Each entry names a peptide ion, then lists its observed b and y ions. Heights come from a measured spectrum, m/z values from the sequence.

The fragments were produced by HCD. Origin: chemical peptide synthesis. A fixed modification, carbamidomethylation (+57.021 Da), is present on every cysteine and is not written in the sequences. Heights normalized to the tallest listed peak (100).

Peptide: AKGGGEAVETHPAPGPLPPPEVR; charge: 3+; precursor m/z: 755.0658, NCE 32
175.119:7 y_1
200.139:25 b_2
257.161:5 b_3
274.187:26 y_2
347.698:22 y_6++
452.766:5 y_8++
481.277:4 y_9++
500.246:6 b_6
519.254:24 b_11++
529.803:50 y_10++
565.322:6 y_11++
567.781:16 b_12++
597.336:14 y_5
603.299:41 b_13++
613.848:14 y_12++
670.352:8 b_8
680.336:9 b_15++
694.388:82 y_6
732.902:13 y_14++
785.405:15 b_17++
799.394:5 b_9
882.476:11 y_17++
900.442:12 b_10
904.525:15 y_8
961.547:12 y_9
975.508:5 y_19++
1004.018:7 y_20++
1032.529:70 y_21++
1037.501:33 b_11
1058.599:100 y_10
1205.591:22 b_13
1226.689:45 y_12

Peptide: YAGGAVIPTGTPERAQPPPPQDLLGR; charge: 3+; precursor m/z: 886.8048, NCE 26
175.119:2 y_1
420.188:2 b_5
448.253:1 y_8++
458.309:5 y_4
496.780:2 y_9++
519.256:3 b_6
545.306:15 y_10++
632.340:3 b_7
722.905:3 y_13++
785.405:2 b_16++
835.952:3 y_15++
886.476:100 y_16++
887.462:46 b_10
895.500:2 y_8
914.987:4 y_17++
992.552:2 y_9
1014.037:9 y_19++
1070.579:10 y_20++
1089.605:9 y_10
1120.113:1 y_21++
1569.802:3 b_16

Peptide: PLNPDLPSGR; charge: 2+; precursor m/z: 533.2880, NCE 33
175.119:4 y_1
211.144:65 b_2
232.140:1 y_2
319.172:2 y_3
325.187:63 b_3
371.198:21 y_7++
416.225:31 y_4
422.240:1 b_4
428.220:8 y_8++
484.762:1 y_9++
529.309:61 y_5
537.267:3 b_5
644.336:9 y_6
650.351:1 b_6
741.389:100 y_7
855.432:58 y_8
968.516:14 y_9